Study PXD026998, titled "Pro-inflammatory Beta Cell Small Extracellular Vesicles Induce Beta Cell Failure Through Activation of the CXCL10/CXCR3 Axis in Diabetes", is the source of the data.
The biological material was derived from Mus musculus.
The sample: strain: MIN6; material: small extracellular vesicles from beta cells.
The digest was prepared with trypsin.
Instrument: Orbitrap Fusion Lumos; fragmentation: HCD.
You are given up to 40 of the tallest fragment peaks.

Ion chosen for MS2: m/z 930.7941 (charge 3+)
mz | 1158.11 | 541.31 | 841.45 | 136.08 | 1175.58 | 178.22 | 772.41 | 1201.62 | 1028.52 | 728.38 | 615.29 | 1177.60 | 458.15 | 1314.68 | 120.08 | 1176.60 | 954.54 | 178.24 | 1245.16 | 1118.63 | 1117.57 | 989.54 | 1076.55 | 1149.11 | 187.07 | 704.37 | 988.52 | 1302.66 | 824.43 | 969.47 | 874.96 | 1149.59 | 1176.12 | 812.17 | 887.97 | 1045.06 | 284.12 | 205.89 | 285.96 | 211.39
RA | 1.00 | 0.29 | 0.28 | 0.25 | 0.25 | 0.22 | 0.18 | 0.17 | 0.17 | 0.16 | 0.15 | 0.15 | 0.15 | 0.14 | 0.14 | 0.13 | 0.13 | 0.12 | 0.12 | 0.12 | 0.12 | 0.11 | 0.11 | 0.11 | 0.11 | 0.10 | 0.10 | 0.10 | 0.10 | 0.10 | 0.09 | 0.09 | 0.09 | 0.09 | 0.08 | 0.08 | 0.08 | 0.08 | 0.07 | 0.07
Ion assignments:
| m/z | ion |
|---|---|
| 541.31 | y_5 |
| 704.37 | y_6 |
| 989.54 | y_9 |
| 1076.55 | y_10 |
| 1314.68 | y_12 |
| 824.43 | y_15 2+ |
| 874.96 | y_16 2+ |
| 1045.06 | y_19 2+ |
| 1158.11 | y_21 2+ |
| 1201.62 | y_22 2+ |
| 1245.16 | y_23 2+ |
| 1302.66 | y_24 2+ |
| 187.07 | b_2 |
| 1149.11 | y_21-H2O 2+ |
| 1149.59 | y_21-NH3 2+ |
| 458.15 | b_5-H2O |
| 136.08 | imm Y |
Match: GEDSSPENILTYVAHTSALTYPPATR
Est. probability: 90%
Formula: C122H188N32O43
Theoretical neutral mass: 2789.3508 Da
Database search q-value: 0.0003
Organism: Mus musculus
Order not fixed by the main ion series: G1-E2, P6-E7, N8-L10, Y12-A14, H15-T16, A18-T20, P22-R26